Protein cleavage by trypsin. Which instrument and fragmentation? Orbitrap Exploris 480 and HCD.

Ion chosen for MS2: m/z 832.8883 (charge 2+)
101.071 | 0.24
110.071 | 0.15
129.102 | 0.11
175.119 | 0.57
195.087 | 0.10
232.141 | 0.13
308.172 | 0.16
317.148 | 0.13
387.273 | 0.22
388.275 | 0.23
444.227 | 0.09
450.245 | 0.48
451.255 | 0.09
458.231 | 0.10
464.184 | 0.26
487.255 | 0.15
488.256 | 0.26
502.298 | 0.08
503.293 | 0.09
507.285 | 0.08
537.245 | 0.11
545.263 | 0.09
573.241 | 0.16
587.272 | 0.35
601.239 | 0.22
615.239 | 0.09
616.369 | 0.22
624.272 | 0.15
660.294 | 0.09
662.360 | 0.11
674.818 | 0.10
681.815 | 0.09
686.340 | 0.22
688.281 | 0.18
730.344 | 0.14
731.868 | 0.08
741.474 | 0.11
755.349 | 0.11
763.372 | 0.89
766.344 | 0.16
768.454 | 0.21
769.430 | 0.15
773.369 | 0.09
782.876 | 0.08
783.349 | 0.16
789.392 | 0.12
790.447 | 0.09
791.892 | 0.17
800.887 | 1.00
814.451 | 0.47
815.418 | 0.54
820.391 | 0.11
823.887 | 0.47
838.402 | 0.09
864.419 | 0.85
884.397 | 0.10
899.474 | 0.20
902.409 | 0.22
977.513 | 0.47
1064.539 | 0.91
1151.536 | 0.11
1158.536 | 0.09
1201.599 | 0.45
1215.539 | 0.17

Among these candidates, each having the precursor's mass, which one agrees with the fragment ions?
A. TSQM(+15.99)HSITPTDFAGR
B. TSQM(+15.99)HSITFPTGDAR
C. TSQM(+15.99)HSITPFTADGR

Pick A, TSQM(+15.99)HSITPTDFAGR.

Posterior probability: 99%
Fragment ions: 175.12 y1, 232.14 y2, 450.25 y4, 763.37 y7, 864.42 y8, 977.51 y9, 1064.54 y10, 1201.60 y11, 674.82 y12(2+), 317.15 b3, 464.18 b4, 601.24 b5, 688.28 b6, 902.41 b8, 1215.54 b11, 681.82 b12(2+), 730.34 y13-NH3(2+), 773.37 y14-H2O(2+), 537.25 b5-CH4SO, 624.27 b6-CH4SO, 783.35 b7-H2O, 838.40 b8-CH4SO, 884.40 b8-H2O, 1151.54 b11-CH4SO, 800.89 precursor-CH4SO(2+), 823.89 precursor-H2O(2+), 101.07 Imm-Q, 110.07 Imm-H